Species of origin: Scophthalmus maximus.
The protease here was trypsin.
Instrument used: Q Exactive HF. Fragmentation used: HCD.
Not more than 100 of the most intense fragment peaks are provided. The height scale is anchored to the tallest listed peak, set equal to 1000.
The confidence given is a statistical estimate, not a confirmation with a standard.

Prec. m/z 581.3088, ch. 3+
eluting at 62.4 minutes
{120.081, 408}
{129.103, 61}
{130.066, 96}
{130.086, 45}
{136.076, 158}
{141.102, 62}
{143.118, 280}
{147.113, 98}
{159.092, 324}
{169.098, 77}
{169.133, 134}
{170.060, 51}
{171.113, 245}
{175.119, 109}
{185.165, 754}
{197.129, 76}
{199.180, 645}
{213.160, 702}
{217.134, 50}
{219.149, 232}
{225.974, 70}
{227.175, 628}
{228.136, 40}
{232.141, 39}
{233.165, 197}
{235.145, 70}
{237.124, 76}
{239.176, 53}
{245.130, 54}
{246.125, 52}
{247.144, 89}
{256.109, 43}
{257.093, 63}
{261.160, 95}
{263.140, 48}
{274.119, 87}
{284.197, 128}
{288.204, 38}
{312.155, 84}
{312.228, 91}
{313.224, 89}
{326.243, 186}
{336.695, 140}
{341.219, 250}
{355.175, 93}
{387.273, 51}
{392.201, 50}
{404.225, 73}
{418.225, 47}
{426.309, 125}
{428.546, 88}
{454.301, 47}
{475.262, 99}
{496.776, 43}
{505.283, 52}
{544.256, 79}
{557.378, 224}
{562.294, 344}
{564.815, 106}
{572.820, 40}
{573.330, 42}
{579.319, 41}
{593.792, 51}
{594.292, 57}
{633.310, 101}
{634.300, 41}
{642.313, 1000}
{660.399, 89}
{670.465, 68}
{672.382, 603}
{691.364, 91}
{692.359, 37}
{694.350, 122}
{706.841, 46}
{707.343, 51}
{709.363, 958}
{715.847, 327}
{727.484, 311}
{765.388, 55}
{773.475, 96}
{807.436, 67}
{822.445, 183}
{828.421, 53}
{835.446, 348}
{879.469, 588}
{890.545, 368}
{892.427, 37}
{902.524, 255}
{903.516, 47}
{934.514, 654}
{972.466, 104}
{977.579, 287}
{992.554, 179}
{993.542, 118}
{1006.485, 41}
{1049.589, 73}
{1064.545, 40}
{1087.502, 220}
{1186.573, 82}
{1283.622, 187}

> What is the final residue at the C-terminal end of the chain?
Lysine, symbol K.

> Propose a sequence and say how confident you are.
VLVFPVDGSHWINMK
Certainty: 99%

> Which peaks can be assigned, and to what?
ion	m/z
y1	147.113
y3	392.201
y4	505.283
y5	691.364
y6	828.421
y8	972.466
y9	1087.502
y9(2+)	544.256
y10	1186.573
y10(2+)	593.792
y11	1283.622
y11(2+)	642.313
y12(2+)	715.847
y13(2+)	765.388
b2	213.160
b3	312.228
y1-H2O	129.103
y1-NH3	130.086
y11-H2O(2+)	633.310
y12-H2O(2+)	706.841
y12-NH3(2+)	707.343
a2	185.165
PVD internal	312.155
immonium F	120.081
immonium W	159.092
y10(2+) M+1	594.292
Likely interfering peptide: GILGIFSAATGR, charge 2, m/z 581.83; its peaks: b2 171.113, y1 175.119, y2 232.141, b3 284.197, b4 341.219, y4 404.225, b5 454.301, y5 475.262, y6 562.294, y7 709.363, y8 822.445, y9 879.469, y10 992.554